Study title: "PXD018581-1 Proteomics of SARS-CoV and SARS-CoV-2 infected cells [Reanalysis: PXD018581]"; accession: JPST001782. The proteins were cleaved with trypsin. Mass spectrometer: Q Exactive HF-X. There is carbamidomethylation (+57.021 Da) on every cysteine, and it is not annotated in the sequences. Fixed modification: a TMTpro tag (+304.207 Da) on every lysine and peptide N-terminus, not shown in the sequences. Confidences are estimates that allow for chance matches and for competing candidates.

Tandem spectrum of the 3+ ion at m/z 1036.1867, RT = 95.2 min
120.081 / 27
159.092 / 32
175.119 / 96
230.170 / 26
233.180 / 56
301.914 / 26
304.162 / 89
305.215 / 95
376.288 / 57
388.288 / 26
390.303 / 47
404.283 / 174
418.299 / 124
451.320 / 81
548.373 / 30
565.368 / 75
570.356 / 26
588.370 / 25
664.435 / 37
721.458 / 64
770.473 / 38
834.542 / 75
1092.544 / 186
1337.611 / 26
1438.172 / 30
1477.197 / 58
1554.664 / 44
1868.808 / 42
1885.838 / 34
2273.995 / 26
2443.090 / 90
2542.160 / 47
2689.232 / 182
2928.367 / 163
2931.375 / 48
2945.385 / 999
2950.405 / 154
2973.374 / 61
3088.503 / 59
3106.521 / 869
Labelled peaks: 175.119 = y1 +R, 304.162 = y2 +E, 1092.544 = y8, 1885.838 = y15, 2443.090 = y20, 2542.160 = y21 +V, 2689.232 = y22 +F, 418.299 = b1 +I, 565.368 = b2 +F, 664.435 = b3 +V, 721.458 = b4 +G, 834.542 = b5 +L, 1337.611 = y10-NH3, 1554.664 = y12-NH3, 1868.808 = y15-NH3, 390.303 = a1, 3106.521 = p, 120.081 = imm(F), 159.092 = imm(W), 305.215 = tag ion
ID: IFVGLCQVGAWGCFDEFNRLEER
Match probability: 90%
Modified residues: only the fixed ones | Monoisotopic mass: 3105.5125 Da | Explained intensity: 51% | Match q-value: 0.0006 | Observed mass: 3105.538 Da | Residues the ladder does not order: C6-V8, G9-D15, E16-E21